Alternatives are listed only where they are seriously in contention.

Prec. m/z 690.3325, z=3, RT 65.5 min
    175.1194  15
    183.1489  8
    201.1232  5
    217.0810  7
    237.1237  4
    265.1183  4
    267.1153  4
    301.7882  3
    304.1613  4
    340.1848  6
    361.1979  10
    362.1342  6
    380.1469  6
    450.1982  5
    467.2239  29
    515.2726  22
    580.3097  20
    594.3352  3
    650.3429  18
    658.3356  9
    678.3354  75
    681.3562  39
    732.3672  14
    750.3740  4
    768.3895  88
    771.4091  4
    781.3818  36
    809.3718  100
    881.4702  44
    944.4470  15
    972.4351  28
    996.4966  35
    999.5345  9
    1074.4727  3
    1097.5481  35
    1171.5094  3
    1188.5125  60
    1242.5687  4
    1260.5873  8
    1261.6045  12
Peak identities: 175.1194: y1 +R | 304.1613: y2 +E | 467.2239: y3 +Y | 580.3097: y4 +I | 681.3562: y5 +T | 768.3895: y6 +S | 881.4702: y7 +L | 996.4966: y8 +D | 1097.5481: y9 +T | 361.1979: b3 +RGF | 515.2726: b5 +PG | 678.3354: b6 +Y | 809.3718: b7 +M | 972.4351: b8 +Y | 1188.5125: b10 +TD | 450.1982: y3-NH3 | 750.3740: y6-H2O | 650.3429: a6 | 781.3818: a7 | 944.4470: a8 | 201.1232: LS internal | 217.0810: TD internal | 237.1237: YT-CO internal | 265.1183: YT internal | 362.1342: YTD-H2O internal | 380.1469: YTD internal
Best hit: RGFPGYMYTDLSTIYER 99%
Precursor error: +1.6 ppm; Intensity explained: 89%; Protein match: Vacuolar proton pump subunit B (SMACR_06242, A0A8S8ZRD6); Position in protein: 296-312; Taxon: Sordaria macrospora

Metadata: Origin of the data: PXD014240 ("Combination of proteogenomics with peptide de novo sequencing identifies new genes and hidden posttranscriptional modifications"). Biological source: Sordaria macrospora. Conditions of this sample: strain: R19027 (wild type); genotype: wild type; genome: PRJNA391581; material: mycelium; time: 7 days; medium: BMM liquid medium; method: trypsin digestion, pH 8. enzyme=trypsin.